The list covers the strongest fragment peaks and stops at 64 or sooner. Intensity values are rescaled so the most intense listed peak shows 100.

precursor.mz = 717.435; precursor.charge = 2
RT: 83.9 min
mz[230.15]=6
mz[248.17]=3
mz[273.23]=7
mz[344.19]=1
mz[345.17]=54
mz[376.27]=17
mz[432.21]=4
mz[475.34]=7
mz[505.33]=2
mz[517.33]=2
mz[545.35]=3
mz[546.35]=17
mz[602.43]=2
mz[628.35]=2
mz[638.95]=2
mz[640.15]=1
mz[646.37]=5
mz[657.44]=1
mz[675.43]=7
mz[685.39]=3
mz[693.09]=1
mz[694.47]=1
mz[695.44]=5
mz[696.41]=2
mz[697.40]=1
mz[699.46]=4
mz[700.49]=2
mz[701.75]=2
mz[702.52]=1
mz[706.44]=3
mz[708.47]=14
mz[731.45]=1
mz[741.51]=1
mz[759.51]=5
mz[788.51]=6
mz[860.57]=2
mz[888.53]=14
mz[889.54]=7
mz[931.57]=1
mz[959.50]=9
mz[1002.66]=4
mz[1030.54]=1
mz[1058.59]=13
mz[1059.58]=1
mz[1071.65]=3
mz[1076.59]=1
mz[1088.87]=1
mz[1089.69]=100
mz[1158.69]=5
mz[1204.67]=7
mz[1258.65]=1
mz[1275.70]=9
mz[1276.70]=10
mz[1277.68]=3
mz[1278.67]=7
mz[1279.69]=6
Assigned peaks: 376.27 -> y1 +K[TMT6plex] | 675.43 -> y4 +LDA | 788.51 -> y5 +L | 1002.66 -> y7 +IT | 1089.69 -> y8 +S | 345.17 -> b1 +[TMT6plex]-D | 432.21 -> b2 +S | 646.37 -> b4 +IT | 759.51 -> b5 +L | 1058.59 -> b8 +LDA | 1071.65 -> y8-18 | 628.35 -> b4-18 | 517.33 -> a3 | 959.50 -> a7 | 708.47 -> prec-18^2+ | 1059.58 -> b8 M+1
Likeliest peptide: [TMT6plex]-DSITLLDAK[TMT6plex]
ID confidence: secure
Modified residues: a TMT 6/10/11-plex tag on the N-terminus and a TMT 6/10/11-plex tag on K9
Molecular formula: C58[13C]8H114N12[15N]2O20
Theoretical neutral mass: 1432.8543 Da
Bonds covered: 5 of 8
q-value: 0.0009
From protein: Mdm2-binding protein (MTBP, Q96DY7)
Order taken from the database: I3-T4, L6-A8

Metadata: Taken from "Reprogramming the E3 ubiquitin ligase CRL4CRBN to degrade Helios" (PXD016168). Sample from Homo sapiens. Experimental condition: run type: fraction series; strain: Jurkat; material: cells; health: T-cell acute lymphoblastic leukemia cell line; time: 4 hours; tmt channels: vehicle (DMSO) x3, ALV1 1 µM, ALV2 1 µM; fraction: 4. Proteins were cut into peptides with trypsin. Data were collected with CID fragmentation on Orbitrap Fusion Lumos. MS2 resolution: low (0.5 m/z tolerance).